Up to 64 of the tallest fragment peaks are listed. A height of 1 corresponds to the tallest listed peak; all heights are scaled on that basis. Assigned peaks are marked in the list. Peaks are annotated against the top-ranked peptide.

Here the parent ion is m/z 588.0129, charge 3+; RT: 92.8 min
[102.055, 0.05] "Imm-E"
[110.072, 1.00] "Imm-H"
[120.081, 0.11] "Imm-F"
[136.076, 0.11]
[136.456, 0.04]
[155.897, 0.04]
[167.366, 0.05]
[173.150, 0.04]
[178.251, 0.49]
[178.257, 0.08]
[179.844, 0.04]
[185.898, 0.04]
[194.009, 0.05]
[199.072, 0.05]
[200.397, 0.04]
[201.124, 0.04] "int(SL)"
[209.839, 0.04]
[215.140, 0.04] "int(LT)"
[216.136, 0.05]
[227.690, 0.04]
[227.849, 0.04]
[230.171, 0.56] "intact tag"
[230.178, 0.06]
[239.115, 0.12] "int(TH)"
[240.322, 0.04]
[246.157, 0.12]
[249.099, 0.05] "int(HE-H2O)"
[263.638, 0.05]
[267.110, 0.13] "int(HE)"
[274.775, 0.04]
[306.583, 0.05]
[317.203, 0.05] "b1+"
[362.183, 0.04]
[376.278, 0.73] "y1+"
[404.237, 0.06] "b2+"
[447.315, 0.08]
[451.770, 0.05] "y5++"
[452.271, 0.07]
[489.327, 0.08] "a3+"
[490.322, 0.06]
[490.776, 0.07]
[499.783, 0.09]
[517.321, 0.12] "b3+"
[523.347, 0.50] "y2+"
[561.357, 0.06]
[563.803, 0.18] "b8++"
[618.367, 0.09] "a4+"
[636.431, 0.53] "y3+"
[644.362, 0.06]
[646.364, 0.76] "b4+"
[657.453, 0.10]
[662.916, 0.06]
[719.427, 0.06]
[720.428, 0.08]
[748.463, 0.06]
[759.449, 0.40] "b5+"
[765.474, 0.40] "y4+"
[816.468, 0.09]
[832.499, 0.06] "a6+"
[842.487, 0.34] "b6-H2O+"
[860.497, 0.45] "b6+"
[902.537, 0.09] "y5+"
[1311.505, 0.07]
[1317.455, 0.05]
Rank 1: [TMT6plex]-SSLELTHELFK[TMT6plex]
Certainty: almost certain, 99%
Chemical formula: C75[13C]8H134N16[15N]2O23
Calculated monoisotopic mass: 1761.0078 Da
Share of listed intensity explained: 72%
From protein: 2-alkenal reductase (Dhaf_4915, B8G0H3)
Residues: 345-355
Organism: Desulfitobacterium hafniense
Measured neutral mass: 1761.017 Da

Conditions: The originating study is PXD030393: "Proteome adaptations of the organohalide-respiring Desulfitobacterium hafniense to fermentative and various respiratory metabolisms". This one is from Desulfitobacterium hafniense DCB-2. Sample conditions: strain: DCB-2; material: cells; extract: OFF-Gel peptide fraction; fraction: 04. Digestion: trypsin. Fragmentation by HCD; spectra measured on Orbitrap Fusion Lumos.